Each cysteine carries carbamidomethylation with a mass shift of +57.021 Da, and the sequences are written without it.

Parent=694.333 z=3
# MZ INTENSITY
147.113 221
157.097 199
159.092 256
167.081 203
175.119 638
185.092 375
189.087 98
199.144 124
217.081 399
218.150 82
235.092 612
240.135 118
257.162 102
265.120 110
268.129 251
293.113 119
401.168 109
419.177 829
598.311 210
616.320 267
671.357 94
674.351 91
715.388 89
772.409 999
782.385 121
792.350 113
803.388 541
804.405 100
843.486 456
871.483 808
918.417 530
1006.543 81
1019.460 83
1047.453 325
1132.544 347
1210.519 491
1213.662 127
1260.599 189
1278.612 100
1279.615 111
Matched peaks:
  235.09 y2
  419.18 y4
  674.35 y6
  803.39 y7
  918.42 y8
  1047.45 y9
  1210.52 y10
  616.32 b5
  715.39 b6
  772.41 b7
  871.48 b8
  1278.61 b11
  782.39 b13(2+)
  217.08 y2-18
  401.17 y4-18
  598.31 b5-18
  1260.60 b11-18
  843.49 a8
  157.10 internal-VG
  167.08 internal-PS-18
  185.09 internal-PS
  189.09 internal-ST
  265.12 internal-YE-28
  293.11 internal-YE
  159.09 immonium W
  1279.62 b11 isotope
Candidates, best first:
- RAWTTVGVYEDERVPSTD, 90%
Theoretical neutral mass: 2079.9861 Da

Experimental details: Organism: Microbacterium sp. Experimental condition: strain: HG3. Proteins were digested with trypsin. Instrument of acquisition: Q Exactive HF.